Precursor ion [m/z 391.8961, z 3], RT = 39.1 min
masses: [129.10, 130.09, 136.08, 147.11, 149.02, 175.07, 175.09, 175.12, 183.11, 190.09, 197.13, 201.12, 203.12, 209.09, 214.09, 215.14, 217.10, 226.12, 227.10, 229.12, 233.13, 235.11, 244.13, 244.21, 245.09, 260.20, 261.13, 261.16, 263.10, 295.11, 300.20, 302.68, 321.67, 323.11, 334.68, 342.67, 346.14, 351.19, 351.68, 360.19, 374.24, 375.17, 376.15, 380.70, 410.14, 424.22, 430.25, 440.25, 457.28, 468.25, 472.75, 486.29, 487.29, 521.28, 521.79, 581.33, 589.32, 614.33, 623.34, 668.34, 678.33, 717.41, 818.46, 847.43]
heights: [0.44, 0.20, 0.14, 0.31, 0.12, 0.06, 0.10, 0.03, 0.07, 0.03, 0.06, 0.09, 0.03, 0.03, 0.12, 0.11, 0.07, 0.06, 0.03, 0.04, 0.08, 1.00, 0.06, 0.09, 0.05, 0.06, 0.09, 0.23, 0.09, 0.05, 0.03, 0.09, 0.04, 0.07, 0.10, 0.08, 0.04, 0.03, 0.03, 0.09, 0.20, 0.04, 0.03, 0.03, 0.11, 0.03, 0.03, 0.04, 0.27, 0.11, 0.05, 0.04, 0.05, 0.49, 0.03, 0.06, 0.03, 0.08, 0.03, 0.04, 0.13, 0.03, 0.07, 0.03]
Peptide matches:
  IEITKEEALK (0.99)
Modified residues: none; Calculated mass: 1172.6653 Da; Mass error: +1.0 ppm; Explained intensity: 20%; Backbone bonds with an ion: 5 of 9; Measured neutral mass: 1172.666 Da; Order taken from the database: I1-I3, E6-A8
Fragment assignments:
129.10,y1-H2O
130.09,y1-NH3
147.11,y1
215.14,a2
260.20,y2
521.79,y9-H2O^2+
589.32,y5
717.41,y6
818.46,y7

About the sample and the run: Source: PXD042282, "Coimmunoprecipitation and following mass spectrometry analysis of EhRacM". Sample: Entamoeba histolytica HM-1:IMSS. Conditions of this sample: strain: HM-1:IMSS; material: trophozoites; genotype: empty vector (pEhEx-HA mock); treatment: DSP crosslinking; medium: BIS medium; extract: anti-HA co-immunoprecipitation eluate. The sample was digested using trypsin. Acquisition was done on Orbitrap Fusion Lumos.